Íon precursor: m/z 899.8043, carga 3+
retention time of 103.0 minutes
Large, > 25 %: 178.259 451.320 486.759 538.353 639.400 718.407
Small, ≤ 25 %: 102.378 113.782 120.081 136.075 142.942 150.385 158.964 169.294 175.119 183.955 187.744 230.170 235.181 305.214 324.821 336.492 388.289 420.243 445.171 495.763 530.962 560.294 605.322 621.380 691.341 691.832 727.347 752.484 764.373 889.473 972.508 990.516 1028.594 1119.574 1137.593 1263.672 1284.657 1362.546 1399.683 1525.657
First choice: (+304.21)-DNAIGNTFFDAGAAEFLTSK(+304.21) (99%)
Mods: a TMTpro tag on the N-terminus and a TMTpro tag on K20; Theoretical neutral mass: 2696.3943 Da; Error: -1.2 ppm; Protein match: Pyridine nucleotide-disulfide oxidoreductase domain-containing protein 1 (Pyroxd1, Q3TMV7); Residues: 174-193; Taxon: Mus musculus; Residues whose order the peaks leave open: N2-A3, G5-N6, A11-A14, E15-F16
Ion assignments: y1 = 451.320, b4 = 718.407, y3 = 639.400, y2 = 538.353, b6 = 889.473, immonium F = 120.081, b3 = 605.322, b8 = 1137.593, b7 = 990.516, y4 = 752.484, whole tag = 305.214, b10 = 1399.683, b9 = 1284.657, b7-18 = 972.508, y6 = 1028.594, b8-18 = 1119.574, b1 = 420.243

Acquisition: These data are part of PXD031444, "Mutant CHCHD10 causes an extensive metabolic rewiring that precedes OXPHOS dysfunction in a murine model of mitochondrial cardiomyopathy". Biological source: Mus musculus. Recorded for this sample: material: heart. The peptides come from proteins digested with trypsin. Precursors were fragmented using HCD; instrument: Orbitrap Fusion Lumos.